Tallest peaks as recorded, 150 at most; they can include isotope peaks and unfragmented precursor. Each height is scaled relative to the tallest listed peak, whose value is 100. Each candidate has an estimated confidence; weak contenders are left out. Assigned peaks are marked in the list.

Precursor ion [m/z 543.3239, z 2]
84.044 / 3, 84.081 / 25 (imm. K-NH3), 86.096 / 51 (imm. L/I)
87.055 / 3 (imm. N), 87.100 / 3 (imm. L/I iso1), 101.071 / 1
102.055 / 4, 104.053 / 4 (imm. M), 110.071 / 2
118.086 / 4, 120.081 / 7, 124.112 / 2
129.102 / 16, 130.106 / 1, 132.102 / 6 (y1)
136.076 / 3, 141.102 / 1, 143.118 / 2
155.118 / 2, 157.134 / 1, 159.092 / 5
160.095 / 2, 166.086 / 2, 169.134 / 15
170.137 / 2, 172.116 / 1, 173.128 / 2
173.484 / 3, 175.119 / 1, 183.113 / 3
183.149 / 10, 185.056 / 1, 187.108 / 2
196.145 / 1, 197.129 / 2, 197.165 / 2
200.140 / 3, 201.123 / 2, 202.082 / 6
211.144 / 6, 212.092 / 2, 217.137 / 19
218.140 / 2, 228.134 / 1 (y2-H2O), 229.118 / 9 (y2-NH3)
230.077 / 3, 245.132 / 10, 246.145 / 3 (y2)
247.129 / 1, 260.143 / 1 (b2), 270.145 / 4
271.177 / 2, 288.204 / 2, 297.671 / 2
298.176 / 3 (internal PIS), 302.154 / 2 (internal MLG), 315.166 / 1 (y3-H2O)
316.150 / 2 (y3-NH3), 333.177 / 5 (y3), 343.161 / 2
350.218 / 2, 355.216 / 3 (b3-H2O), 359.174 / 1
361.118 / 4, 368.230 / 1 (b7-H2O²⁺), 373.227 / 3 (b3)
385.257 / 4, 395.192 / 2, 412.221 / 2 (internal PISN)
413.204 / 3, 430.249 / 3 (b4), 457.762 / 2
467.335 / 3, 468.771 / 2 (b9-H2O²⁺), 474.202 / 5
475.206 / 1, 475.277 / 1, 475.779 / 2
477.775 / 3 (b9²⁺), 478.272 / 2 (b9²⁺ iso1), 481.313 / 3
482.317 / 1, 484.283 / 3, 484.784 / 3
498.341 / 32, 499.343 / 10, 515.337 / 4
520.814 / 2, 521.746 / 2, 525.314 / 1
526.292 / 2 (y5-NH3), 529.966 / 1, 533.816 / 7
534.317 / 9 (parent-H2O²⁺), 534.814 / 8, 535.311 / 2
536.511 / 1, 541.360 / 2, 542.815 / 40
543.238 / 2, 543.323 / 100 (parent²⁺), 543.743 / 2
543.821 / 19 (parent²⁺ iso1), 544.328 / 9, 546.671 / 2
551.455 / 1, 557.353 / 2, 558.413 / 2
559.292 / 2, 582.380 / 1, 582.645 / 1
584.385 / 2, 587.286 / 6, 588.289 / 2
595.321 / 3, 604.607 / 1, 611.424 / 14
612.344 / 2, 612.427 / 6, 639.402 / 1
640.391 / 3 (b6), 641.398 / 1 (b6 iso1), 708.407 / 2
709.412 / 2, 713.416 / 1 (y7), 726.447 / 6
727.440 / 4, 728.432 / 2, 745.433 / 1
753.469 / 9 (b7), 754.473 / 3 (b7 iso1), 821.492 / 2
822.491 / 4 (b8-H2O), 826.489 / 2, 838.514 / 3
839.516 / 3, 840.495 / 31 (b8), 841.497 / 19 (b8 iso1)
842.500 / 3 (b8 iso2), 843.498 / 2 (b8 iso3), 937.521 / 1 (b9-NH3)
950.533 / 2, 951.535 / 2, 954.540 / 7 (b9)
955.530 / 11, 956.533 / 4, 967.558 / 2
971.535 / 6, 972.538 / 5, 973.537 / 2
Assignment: KMLGIPISNI (near certain)
Chemical formula: C49H88N12O13S
Source protein: Interferon-induced protein 44-like (IFI44L, Q53G44)
Species: Homo sapiens
Stretches of unproven order: K1-M2, I5-P6
Further peaks fit a co-eluting peptide: IMNDIPIRL/2 at m/z 542.81, with b2 245.132, y2 288.204, b3 359.174, b4 474.202, y4 498.341, b5 587.286, y5 611.424, y6 726.447, y8 971.535

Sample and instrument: The sample material stems from Homo sapiens. The sample: run type: fraction series; strain: SK-N-MC expressing HLA-A*02:01; material: cells; health: Ewing sarcoma; treatment: interferon gamma; dose: 100 IU/mL; time: 24 h; extract: HLA class I peptides (bb7.2 immunoprecipitation); fraction: 8. Which protease was used? None; the peptides were measured undigested. Instrument: Orbitrap Fusion, HCD.